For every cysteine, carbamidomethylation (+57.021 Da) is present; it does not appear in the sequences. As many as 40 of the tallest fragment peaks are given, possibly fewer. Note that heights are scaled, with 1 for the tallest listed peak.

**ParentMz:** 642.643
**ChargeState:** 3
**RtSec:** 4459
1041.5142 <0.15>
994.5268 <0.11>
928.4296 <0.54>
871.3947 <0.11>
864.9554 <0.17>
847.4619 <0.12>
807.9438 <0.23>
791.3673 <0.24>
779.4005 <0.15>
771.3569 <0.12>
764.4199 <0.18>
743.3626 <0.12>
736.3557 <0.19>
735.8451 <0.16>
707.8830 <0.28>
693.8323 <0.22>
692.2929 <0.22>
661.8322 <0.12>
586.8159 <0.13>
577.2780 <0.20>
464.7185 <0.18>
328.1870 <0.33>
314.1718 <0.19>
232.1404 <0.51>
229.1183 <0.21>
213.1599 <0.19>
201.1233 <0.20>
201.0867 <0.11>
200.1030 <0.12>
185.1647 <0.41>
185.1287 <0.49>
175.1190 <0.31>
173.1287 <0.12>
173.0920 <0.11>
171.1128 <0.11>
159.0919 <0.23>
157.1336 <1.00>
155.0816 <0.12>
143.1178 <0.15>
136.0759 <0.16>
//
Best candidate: AIEAAGADWIHVDVMDGR - 0.99
Molecular formula: C83H128N24O27S; Calculated mass: 1924.9101 Da; Matched intensity: 55%; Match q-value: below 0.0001; Species: Myxococcus xanthus; Measured neutral mass: 1924.907 Da
Peak labels: a2 (157.1336) | immonium W (159.0919) | internal-EA-28 (173.0920) | y1 (175.1190) | b2 (185.1287) | internal-AAG (200.1030) | internal-EA (201.0867) | y2 (232.1404) | b3 (314.1718) | y8^2 (464.7185) | y5 (577.2780) | y6 (692.2929) | y13^2 (735.8451) | y14^2 (771.3569) | y7 (791.3673) | y16^2 (871.3947) | y8 (928.4296) | y9 (1041.5142)

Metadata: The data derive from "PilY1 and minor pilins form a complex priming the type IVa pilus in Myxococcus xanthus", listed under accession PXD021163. Sample species: Myxococcus xanthus DK 1622. Recorded for this sample: strain: DK1622 derivative. The protein sample was treated with trypsin for digestion. MS/MS acquired on Q Exactive.